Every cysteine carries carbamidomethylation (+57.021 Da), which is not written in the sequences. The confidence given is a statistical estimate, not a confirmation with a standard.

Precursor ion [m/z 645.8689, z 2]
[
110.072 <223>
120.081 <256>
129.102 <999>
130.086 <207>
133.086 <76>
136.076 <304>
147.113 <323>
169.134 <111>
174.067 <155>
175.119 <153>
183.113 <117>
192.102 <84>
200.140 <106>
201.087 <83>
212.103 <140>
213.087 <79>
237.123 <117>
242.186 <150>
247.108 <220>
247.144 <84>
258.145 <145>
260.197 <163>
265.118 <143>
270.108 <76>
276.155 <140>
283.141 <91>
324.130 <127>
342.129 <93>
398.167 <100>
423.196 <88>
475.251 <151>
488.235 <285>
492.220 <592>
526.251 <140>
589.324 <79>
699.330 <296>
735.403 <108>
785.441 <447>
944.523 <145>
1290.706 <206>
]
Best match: YTLKPVAEELK
Assignment confidence: very high
Modifications: none
Formula: C60H99N13O18
Explained intensity: 43%
Cleavages seen: 5 of 10
Identified fragments: y1 147.113 | y2 260.197 | y5 589.324 | y7 785.441 | b2 265.118 | y1-18 129.102 | y1-17 130.086 | y2-18 242.186 | b2-18 247.108 | a2 237.123 | PVAEE internal 526.251 | imm. Y 136.076

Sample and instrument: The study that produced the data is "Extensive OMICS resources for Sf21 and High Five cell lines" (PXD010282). The study covers Spodoptera frugiperda and Trichoplusia ni. The sample: strain: Sf21; material: cells; extract: tryptic peptides, high pH reversed-phase prefractionated; method: MaxQuant Andromeda peak list, HCD FTMS. Enzyme: trypsin. Fragment peaks have been charge-reduced to 1+ wherever their charge could be determined.